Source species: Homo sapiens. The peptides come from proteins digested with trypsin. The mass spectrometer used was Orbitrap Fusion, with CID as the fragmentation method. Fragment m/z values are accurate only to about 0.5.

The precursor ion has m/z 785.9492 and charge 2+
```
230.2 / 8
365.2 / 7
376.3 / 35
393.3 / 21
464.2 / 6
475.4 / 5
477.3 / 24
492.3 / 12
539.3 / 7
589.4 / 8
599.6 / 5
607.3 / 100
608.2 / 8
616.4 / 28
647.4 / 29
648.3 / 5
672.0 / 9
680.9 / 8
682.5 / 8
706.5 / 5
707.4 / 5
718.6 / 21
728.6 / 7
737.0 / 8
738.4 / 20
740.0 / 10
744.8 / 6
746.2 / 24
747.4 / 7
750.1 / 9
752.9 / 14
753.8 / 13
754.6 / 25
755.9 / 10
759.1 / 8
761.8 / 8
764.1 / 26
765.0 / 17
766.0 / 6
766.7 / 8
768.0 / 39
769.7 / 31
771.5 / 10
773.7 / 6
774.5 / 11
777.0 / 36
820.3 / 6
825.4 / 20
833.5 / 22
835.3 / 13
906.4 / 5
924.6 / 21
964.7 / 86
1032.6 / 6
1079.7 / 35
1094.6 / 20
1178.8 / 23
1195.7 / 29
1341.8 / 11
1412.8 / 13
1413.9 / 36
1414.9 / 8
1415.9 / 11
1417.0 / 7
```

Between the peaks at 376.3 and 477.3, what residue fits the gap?
They sit 101.0 apart, and that matches threonine (T) (residue mass 101.0).

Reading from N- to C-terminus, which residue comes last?
K (lysine).

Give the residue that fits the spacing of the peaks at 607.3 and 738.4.
The two peaks differ by 131.1; this matches methionine (M), residue mass 131.0.

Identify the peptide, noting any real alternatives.
[+229.1629]-YVDMSVK[+42.0106]TK[+229.1629]
Estimated probability: 0.99
Competing matches: none

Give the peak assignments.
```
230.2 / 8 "none"
365.2 / 7 "a(1)"
376.3 / 35 "y(1)"
393.3 / 21 "b(1)"
464.2 / 6 "a(2)"
475.4 / 5 "none"
477.3 / 24 "y(2)"
492.3 / 12 "b(2)"
539.3 / 7 "none"
589.4 / 8 "b(3)-H2O"
599.6 / 5 "none"
607.3 / 100 "b(3)"
608.2 / 8 "b(3) 13C"
616.4 / 28 "none"
647.4 / 29 "y(3)"
648.3 / 5 "y(3) 13C"
672.0 / 9 "none"
680.9 / 8 "none"
682.5 / 8 "none"
706.5 / 5 "none"
707.4 / 5 "none"
718.6 / 21 "none"
728.6 / 7 "y(4)-H2O"
737.0 / 8 "none"
738.4 / 20 "b(4)"
740.0 / 10 "none"
744.8 / 6 "none"
746.2 / 24 "none"
747.4 / 7 "none"
750.1 / 9 "none"
752.9 / 14 "none"
753.8 / 13 "none"
754.6 / 25 "none"
755.9 / 10 "none"
759.1 / 8 "none"
761.8 / 8 "none"
764.1 / 26 "none"
765.0 / 17 "none"
766.0 / 6 "none"
766.7 / 8 "none"
768.0 / 39 "none"
769.7 / 31 "none"
771.5 / 10 "none"
773.7 / 6 "none"
774.5 / 11 "none"
777.0 / 36 "precursor-H2O^2"
820.3 / 6 "none"
825.4 / 20 "b(5)"
833.5 / 22 "y(5)"
835.3 / 13 "none"
906.4 / 5 "b(6)-H2O"
924.6 / 21 "b(6)"
964.7 / 86 "y(6)"
1032.6 / 6 "none"
1079.7 / 35 "y(7)"
1094.6 / 20 "b(7)"
1178.8 / 23 "y(8)"
1195.7 / 29 "b(8)"
1341.8 / 11 "none"
1412.8 / 13 "none"
1413.9 / 36 "none"
1414.9 / 8 "none"
1415.9 / 11 "none"
1417.0 / 7 "none"
```